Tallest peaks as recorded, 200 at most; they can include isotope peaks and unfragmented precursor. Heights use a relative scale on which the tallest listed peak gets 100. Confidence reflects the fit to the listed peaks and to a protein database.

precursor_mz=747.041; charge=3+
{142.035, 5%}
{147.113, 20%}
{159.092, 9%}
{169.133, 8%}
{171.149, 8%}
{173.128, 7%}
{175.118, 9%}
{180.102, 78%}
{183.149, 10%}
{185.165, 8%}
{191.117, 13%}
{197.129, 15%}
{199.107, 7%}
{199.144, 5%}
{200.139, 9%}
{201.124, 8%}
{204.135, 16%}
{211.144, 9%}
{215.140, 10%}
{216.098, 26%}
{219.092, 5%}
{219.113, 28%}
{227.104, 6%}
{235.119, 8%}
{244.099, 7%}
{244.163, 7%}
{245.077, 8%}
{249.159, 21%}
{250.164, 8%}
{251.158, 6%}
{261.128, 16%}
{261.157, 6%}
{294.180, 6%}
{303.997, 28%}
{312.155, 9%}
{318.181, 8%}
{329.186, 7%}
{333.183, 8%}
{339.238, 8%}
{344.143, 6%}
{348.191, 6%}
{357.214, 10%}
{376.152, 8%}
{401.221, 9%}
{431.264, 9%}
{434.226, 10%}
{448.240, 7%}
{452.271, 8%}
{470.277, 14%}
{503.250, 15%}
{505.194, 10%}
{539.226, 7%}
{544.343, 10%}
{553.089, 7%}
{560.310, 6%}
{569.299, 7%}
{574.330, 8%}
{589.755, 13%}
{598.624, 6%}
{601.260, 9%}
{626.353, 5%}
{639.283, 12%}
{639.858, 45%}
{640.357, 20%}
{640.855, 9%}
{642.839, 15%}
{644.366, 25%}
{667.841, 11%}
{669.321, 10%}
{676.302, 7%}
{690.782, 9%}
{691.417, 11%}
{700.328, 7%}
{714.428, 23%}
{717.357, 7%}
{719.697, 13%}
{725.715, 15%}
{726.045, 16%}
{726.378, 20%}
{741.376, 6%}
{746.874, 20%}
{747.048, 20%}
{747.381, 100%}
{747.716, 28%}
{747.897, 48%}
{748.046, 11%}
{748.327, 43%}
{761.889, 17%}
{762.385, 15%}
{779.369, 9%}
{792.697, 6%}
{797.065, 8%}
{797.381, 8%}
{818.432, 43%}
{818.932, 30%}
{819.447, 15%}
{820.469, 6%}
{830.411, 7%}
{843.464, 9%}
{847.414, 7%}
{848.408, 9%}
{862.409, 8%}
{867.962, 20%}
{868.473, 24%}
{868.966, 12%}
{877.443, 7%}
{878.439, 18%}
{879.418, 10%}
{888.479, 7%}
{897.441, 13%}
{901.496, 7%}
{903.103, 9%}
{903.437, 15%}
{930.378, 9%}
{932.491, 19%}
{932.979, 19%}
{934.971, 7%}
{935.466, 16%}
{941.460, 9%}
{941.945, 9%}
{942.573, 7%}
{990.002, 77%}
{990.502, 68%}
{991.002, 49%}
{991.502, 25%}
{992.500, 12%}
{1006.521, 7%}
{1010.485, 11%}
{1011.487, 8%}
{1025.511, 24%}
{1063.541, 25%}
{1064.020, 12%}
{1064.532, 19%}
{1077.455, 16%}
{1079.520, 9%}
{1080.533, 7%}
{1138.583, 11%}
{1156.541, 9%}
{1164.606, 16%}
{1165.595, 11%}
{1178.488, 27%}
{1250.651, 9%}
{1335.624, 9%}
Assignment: LM[Oxidation]DEVIEDTRYTLPLTEGK [very strong]
Elemental formula: C97H159N23O35S
Matched intensity: 33%
Bond coverage: 12 of 18
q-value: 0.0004
Species: Bos taurus
Precursor neutral mass: 2238.101 Da
Residues the ladder does not order: E7-D8, T9-L13, P14-L15
Fragment annotation:
| m/z | ion |
|---|---|
| 147.113 | y1 |
| 204.135 | y2 |
| 333.183 | y3 |
| 434.226 | y4 |
| 644.366 | y6 |
| 639.858 | y11++ |
| 761.889 | y13++ |
| 818.432 | y14++ |
| 867.962 | y15++ |
| 932.491 | y16++ |
| 990.002 | y17++ |
| 1063.541 | y18++ |
| 261.128 | b2 |
| 376.152 | b3 |
| 505.194 | b4 |
| 717.357 | b6 |
| 626.353 | y6-H2O |
| 197.129 | b2-CH4SO |
| 312.155 | b3-CH4SO |
| 725.715 | precursor-CH4SO+++ |
| 741.376 | precursor-NH3+++ |
| 747.048 | precursor+++ |
| 344.143 | internal-DEV |
| 640.357 | y11++ isotope |
| 640.855 | y11++ 2nd isotope |
| 726.045 | precursor-CH4SO+++ isotope |
| 726.378 | precursor-CH4SO+++ 2nd isotope |
| 762.385 | y13++ isotope |
| 818.932 | y14++ isotope |
| 990.502 | y17++ isotope |
| 991.002 | y17++ 2nd isotope |
| 991.502 | y17++ 3rd isotope |

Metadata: This sample is of Bos taurus origin. The sample: material: testes parenchyma. The digestion used trypsin. Acquired on Q Exactive with HCD.